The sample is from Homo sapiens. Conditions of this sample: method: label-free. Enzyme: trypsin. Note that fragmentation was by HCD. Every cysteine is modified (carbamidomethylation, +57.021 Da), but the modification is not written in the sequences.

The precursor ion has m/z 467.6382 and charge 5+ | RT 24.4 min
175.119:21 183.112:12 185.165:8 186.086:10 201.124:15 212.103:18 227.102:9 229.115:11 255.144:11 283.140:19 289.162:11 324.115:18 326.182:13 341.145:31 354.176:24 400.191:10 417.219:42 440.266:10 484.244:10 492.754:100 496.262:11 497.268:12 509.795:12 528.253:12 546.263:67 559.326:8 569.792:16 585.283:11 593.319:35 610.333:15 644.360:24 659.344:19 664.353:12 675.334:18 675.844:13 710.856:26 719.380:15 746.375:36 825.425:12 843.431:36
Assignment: KHHLQPENPGPGGAAPSLEQNR, 0.99
Modified residues: none; Precursor mass error: -3.4 ppm; Matched intensity: 75%; Backbone bonds with an ion: 12 of 21; From protein: Ribosomal RNA processing protein 1 homolog B (RRP1B, Q14684); Residues: 406-427; Organism: Homo sapiens
Ions assigned: y1 175.119, int SL-H2O 183.112, int GGA 186.086, int SL 201.124, int NP 212.103, int PE 227.102, int PGGA 283.140, y2 289.162, int PEN 341.145, int PGGAA 354.176, y3-NH3 400.191, y3 417.219, b8-NH3²⁺ 484.244, b8²⁺ 492.754, y4-H2O 528.253, y4 546.263, b10²⁺ 569.792, b5 644.360, y5 659.344, b13²⁺ 675.334, y14²⁺ 675.844, b14²⁺ 710.856, y6 746.375, y7-H2O 825.425, y7 843.431